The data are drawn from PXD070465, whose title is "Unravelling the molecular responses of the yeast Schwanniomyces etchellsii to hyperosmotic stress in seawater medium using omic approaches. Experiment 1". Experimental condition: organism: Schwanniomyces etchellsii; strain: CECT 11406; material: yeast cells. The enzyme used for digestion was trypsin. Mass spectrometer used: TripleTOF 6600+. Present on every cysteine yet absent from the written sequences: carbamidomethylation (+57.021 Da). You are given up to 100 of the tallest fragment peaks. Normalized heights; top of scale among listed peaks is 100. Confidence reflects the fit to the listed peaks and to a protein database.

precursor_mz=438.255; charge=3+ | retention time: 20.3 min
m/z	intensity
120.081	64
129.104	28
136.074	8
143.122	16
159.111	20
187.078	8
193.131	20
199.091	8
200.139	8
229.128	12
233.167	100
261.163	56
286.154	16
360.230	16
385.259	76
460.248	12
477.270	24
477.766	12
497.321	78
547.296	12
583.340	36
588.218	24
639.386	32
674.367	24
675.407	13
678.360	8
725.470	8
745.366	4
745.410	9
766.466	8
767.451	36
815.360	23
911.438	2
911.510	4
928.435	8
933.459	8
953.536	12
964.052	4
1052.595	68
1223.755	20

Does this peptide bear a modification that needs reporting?
Nope.

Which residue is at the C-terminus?
K, lysine.

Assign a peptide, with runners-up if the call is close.
FLVWQAAPRPK
Conf.: 99%
Alternative assignments: none close

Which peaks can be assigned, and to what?
120.081 is imm(F), 129.104 is y1-H2O, 233.167 is a2, 261.163 is b2, 286.154 is int VW, 360.230 is b3, 477.270 is y8²⁺, 497.321 is y4, 583.340 is y10²⁺, 639.386 is y6, 674.367 is b5, 745.410 is b6, 767.451 is y7, 953.536 is y8, 1052.595 is y9

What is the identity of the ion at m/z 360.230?
m/z 360.230 is b3: the first 3 residues (FLV), charge 1+.

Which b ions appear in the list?
b2, b3, b5 and b6.

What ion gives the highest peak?
The ion a2 gives the peak at m/z 233.167; it corresponds to the first 2 residues (FL), charge 1+, minus CO.

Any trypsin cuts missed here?
Zero.